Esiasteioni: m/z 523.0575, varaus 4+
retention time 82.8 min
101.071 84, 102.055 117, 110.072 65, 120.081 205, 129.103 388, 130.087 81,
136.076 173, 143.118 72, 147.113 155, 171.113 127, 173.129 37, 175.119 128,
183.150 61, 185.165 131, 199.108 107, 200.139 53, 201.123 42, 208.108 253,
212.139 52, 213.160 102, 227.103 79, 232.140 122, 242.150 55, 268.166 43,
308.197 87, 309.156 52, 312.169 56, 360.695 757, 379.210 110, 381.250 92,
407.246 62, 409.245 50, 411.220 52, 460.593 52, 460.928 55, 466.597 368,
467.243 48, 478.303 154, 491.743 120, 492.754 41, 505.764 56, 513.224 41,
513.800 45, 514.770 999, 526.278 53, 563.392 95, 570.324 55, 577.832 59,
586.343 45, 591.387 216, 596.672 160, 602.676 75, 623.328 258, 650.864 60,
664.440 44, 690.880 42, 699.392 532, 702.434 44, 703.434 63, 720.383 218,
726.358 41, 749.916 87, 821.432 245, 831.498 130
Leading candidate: LGLPPLTPEQQEALQKAKK (prob. 99%)
Error: +3.2 ppm; Explained intensity: 37%; Bond coverage: 9 of 18; Taxon: Homo sapiens; Residues the ladder does not order: L1-G2, Q10-K18
Matched peaks: 147.113 [y1], 586.343 [y10^2], 650.864 [y11^2], 699.392 [y12^2], 466.597 [y12^3], 749.916 [y13^2], 570.324 [y15^3], 602.676 [y16^3], 171.113 [b2], 381.250 [b4], 478.303 [b5], 591.387 [b6], 129.103 [y1-H2O], 130.087 [y1-NH3], 513.800 [y9-NH3^2], 577.832 [y10-NH3^2], 690.880 [y12-NH3^2], 143.118 [a2], 563.392 [a6], 268.166 [int. GLP], 308.197 [int. LPP], 409.245 [int. PPLT], 101.071 [Imm-Q], 102.055 [Imm-E]

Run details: In terms of species, the sample is from Homo sapiens. Sample details: strain: K562; material: nuclear fraction; extract: total protein; method: nanoLC-MS/MS Q Exactive Plus, data-dependent. The proteins were cleaved with trypsin. Fragmentation mode: HCD.